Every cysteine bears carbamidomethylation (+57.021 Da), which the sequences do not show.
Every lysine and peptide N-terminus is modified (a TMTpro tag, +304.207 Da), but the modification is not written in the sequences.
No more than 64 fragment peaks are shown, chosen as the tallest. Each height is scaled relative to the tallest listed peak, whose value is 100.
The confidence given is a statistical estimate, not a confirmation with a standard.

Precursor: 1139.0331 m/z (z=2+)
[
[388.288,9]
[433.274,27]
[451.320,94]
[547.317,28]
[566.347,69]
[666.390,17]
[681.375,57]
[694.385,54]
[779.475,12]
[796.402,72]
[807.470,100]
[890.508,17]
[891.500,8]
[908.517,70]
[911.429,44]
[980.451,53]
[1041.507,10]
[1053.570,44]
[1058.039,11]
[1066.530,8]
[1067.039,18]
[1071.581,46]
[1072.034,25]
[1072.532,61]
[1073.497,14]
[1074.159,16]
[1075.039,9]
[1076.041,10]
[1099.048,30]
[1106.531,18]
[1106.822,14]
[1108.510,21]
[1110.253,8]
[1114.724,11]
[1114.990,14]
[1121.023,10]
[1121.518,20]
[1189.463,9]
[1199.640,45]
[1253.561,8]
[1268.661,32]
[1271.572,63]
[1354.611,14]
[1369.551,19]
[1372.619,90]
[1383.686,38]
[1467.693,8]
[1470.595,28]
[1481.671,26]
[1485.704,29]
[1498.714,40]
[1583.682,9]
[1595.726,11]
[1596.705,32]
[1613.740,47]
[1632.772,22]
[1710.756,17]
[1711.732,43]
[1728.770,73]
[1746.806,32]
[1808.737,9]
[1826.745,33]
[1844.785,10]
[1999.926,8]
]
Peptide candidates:
- QNFLTYQS[Phospho]DDDDK: confident, 99%
Elemental formula: C83[13C]14H148N19[15N]4O37P
Theoretical neutral mass: 2276.0495 Da
Precursor mass error: +0.9 ppm
Share of listed intensity explained: 80%
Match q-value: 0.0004
Source protein: Uncharacterized protein (PF3D7_0703200, Q8IC38)
Residues: 1449-1461
Organism: Plasmodium falciparum
Measured neutral mass: 2276.052 Da
Order not shown by the fragments: none
Fragment assignments:
433.274 b1
451.320 y1
547.317 b2
566.347 y2
666.390 a3
681.375 y3
694.385 b3
779.475 a4
796.402 y4
807.470 b4
890.508 b5-H2O
908.517 b5
911.429 y5
980.451 y6-H3PO4
1053.570 b6-H2O
1071.581 b6
1108.510 y7-H3PO4
1189.463 y7-NH3
1199.640 b7
1268.661 b8-H3PO4
1271.572 y8-H3PO4
1369.551 y8
1372.619 y9-H3PO4
1383.686 b9-H3PO4
1470.595 y9
1481.671 b9
1485.704 y10-H3PO4
1498.714 b10-H3PO4
1583.682 y10
1596.705 b10
1613.740 b11-H3PO4
1632.772 y11-H3PO4
1711.732 b11
1728.770 b12-H3PO4
1746.806 y12-H3PO4
1808.737 b12-H2O
1826.745 b12
1844.785 y12

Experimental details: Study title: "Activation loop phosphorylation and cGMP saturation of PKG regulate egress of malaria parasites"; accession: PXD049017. The sample was taken from Plasmodium falciparum 3D7. Experimental condition: strain: 3D7; material: schizonts; treatment: compound 2 for 2 h then washout for 15 min; extract: phosphopeptides (SMOAC TiO2 and Fe-NTA), high pH reversed-phase fraction; tmt mix: PKG-GFP control, pkg T695A and pkg T695E lines (rapamycin treated), 3 biological x 2 technical replicates; fraction: 4. The protease here was trypsin. Setup: Orbitrap Eclipse, CID.